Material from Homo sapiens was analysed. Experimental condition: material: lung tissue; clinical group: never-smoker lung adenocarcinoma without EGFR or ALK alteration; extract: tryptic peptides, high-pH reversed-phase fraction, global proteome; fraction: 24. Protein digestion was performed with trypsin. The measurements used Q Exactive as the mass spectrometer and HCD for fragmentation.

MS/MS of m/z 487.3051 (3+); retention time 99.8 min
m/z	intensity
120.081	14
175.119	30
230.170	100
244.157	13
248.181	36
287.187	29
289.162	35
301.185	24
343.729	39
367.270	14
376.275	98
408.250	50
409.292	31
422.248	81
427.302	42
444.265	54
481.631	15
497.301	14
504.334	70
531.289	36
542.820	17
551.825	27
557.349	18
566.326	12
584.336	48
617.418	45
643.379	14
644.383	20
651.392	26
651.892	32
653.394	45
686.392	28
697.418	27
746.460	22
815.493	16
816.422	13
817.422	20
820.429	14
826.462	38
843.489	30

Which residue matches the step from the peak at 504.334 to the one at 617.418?
The step is 113.084; leucine or isoleucine (L/I) has residue mass 113.084 and matches it.

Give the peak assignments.
376.275 is y1 | 504.334 is y2 | 617.418 is y3 | 746.460 is y4 | 287.187 is y5+++ | 301.185 is b3++ | 843.489 is b5 | 422.248 is b5++ | 542.820 is b7++ | 244.157 is y2-NH3++ | 497.301 is b2-NH3 | 584.336 is b3-NH3 | 697.418 is b4-NH3 | 826.462 is b5-NH3 | 815.493 is a5 | 481.631 is precursor-NH3+++ | 230.170 is whole tag

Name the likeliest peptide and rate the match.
{"[TMT6plex]-RQSLELQK[TMT6plex]": 0.99}